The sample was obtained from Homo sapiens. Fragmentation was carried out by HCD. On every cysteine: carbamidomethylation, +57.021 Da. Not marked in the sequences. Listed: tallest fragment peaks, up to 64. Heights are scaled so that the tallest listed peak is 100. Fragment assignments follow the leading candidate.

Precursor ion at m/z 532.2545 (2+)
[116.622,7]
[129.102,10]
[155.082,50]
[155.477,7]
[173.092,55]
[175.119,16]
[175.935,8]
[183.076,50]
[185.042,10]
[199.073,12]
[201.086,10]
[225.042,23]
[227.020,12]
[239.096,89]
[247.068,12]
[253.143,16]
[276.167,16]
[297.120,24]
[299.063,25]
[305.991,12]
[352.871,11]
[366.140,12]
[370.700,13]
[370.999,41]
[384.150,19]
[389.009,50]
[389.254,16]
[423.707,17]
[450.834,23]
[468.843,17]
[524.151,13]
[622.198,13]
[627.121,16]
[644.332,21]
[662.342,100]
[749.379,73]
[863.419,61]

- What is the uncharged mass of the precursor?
  Neutral mass: 1062.494 Da; formula: (m/z − 1.00728) × 2.

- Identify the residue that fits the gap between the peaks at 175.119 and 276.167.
  The gap amounts to 101.048; the matching residue is threonine (T) at residue mass 101.048.

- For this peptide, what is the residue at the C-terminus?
  That is arginine (R).

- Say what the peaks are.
  662.342: y6
749.379: y7
863.419: y8
173.092: a2
183.076: b2-H2O
297.120: b3-H2O
644.332: y6-H2O
384.150: b4-H2O
423.707: y8-NH3 2+
175.119: y1
389.254: y3
276.167: y2
201.086: b2

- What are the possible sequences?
  EANSEGSLTR
Estimated confidence: 0.99

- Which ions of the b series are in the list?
  b2.

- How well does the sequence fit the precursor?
  The calculated value is m/z 532.2544, and the resulting error is +0.3 ppm.